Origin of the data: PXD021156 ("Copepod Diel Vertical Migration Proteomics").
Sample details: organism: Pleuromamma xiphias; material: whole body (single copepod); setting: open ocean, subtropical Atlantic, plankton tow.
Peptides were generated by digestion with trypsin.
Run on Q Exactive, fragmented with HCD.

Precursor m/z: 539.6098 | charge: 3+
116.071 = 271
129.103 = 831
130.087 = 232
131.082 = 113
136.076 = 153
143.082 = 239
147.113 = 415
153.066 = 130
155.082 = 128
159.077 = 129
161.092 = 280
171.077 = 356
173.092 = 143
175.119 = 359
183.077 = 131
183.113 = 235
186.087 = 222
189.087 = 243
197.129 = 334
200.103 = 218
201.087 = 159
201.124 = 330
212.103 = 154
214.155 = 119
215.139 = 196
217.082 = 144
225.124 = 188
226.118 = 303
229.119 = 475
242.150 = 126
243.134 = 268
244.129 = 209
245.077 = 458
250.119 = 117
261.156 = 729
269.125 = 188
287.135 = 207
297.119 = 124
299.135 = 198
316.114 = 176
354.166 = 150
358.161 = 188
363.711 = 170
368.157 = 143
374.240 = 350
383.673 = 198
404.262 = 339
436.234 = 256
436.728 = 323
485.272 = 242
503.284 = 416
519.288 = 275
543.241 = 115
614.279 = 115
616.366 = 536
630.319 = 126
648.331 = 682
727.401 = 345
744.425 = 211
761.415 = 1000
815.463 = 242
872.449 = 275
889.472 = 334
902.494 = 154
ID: unknown